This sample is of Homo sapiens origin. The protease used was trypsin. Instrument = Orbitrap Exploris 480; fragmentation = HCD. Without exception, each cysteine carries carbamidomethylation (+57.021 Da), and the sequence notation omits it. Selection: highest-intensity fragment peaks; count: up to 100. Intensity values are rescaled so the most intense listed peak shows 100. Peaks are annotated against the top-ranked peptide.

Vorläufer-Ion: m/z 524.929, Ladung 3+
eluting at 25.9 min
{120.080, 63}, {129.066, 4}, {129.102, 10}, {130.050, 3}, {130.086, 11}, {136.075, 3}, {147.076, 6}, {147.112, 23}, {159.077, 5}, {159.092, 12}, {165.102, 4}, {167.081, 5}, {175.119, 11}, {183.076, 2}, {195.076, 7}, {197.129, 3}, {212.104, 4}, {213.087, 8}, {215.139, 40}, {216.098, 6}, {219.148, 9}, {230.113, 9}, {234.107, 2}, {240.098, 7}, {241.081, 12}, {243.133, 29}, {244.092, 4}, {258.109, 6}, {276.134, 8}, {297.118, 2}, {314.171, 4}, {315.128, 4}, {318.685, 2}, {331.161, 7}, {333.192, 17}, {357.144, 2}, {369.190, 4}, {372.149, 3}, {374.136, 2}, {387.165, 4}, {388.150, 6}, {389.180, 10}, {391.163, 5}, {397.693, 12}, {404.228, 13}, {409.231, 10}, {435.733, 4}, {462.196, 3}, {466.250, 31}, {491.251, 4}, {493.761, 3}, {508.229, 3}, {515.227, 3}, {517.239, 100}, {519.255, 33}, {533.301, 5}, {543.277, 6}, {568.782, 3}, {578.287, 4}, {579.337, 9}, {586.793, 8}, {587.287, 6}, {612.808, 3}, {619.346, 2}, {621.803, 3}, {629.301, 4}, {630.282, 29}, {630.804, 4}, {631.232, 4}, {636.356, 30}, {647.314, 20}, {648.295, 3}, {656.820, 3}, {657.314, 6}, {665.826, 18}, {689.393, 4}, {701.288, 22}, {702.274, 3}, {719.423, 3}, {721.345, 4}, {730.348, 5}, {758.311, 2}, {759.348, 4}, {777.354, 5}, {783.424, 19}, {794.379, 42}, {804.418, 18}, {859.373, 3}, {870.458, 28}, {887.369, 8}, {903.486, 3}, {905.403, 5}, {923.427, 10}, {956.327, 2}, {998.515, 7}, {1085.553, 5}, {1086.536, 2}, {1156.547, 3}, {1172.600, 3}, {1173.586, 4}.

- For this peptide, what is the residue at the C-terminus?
  That is arginine (R).

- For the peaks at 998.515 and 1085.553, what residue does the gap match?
  A residue mass of 87.032, that of serine (S), matches the observed gap of 87.038.

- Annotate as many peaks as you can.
  120.080  F immonium
175.119  y1
215.139  a2
243.133  b2
314.171  b3
318.685  y6++
409.231  y3
435.733  y8++
466.250  y4
491.251  y9-NH3++
519.255  prec-NH3+++
543.277  y10++
578.287  y11-NH3++
579.337  y5
586.793  y11++
621.803  y12-NH3++
636.356  y6
656.820  y13-H2O++
657.314  y13-NH3++
665.826  y13++
721.345  y14-H2O++
730.348  y14++
783.424  y7
870.458  y8
998.515  y9
1085.553  y10

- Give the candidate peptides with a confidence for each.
  LEASSSQSFGLGPHR (99%)

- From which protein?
  Probable carboxypeptidase X1 (CPXM1, Q96SM3), residues 130 to 144.